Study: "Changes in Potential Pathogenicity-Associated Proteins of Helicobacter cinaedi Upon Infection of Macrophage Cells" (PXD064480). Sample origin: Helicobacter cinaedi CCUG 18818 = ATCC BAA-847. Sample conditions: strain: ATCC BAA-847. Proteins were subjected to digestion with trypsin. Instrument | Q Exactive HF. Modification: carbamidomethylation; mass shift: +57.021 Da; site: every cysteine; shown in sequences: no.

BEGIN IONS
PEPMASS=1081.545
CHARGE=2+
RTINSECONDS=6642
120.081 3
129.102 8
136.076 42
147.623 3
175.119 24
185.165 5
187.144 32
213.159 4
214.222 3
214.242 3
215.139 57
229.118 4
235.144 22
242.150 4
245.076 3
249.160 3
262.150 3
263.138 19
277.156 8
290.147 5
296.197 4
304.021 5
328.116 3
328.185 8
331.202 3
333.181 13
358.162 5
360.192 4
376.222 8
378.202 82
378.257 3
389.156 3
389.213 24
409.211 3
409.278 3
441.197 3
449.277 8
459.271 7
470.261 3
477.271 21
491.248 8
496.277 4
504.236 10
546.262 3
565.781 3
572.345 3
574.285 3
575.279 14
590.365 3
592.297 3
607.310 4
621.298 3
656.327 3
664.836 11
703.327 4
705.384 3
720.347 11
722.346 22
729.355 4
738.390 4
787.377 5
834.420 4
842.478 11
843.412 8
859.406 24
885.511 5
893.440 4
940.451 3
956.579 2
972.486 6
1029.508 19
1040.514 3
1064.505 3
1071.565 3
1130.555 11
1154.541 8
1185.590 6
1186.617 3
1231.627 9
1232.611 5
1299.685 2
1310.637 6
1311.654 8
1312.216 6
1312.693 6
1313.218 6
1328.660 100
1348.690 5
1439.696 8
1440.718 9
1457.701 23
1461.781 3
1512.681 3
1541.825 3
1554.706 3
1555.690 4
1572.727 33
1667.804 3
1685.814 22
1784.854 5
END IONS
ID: TLYVLDEPTTGLHFADVDR [99%]
Modified residues: none | Calculated monoisotopic mass: 2161.0691 Da | Matched intensity: 79% | Bonds covered: 16 of 18 | Precursor neutral mass: 2161.075 Da
What each peak is:
| m/z | ion |
|---|---|
| 120.081 | immonium F |
| 136.076 | immonium Y |
| 175.119 | y1 |
| 185.165 | int(VL-CO) |
| 187.144 | a2 |
| 213.159 | int(VL) |
| 215.139 | b2 |
| 229.118 | int(LD) |
| 235.144 | int(YV-CO) |
| 245.076 | int(DE) |
| 249.160 | int(LY-CO) |
| 263.138 | int(YV) |
| 277.156 | int(LY) |
| 290.147 | y2 |
| 328.185 | int(VLD) |
| 358.162 | int(LDE) |
| 360.192 | b3-H2O |
| 376.222 | int(LYV) |
| 378.202 | b3 |
| 389.213 | y3 |
| 449.277 | a4 |
| 470.261 | int(PTTGL) |
| 477.271 | b4 |
| 491.248 | int(YVLD) |
| 504.236 | y4 |
| 565.781 | y10^2+ |
| 572.345 | b5-H2O |
| 575.279 | y5 |
| 607.310 | y11-H2O^2+ |
| 656.327 | y12-NH3^2+ |
| 664.836 | y12^2+ |
| 705.384 | b6 |
| 720.347 | y13-H2O^2+ |
| 722.346 | y6 |
| 729.355 | y13^2+ |
| 834.420 | b7 |
| 843.412 | y15^2+ |
| 859.406 | y7 |
| 972.486 | y8 |
| 1029.508 | y9 |
| 1130.555 | y10 |
| 1310.637 | y12-H2O |
| 1328.660 | y12 |
| 1439.696 | y13-H2O |
| 1440.718 | b13 |
| 1457.701 | y13 |
| 1554.706 | y14-H2O |
| 1555.690 | y14-NH3 |
| 1572.727 | y14 |
| 1667.804 | y15-H2O |
| 1685.814 | y15 |
| 1784.854 | y16 |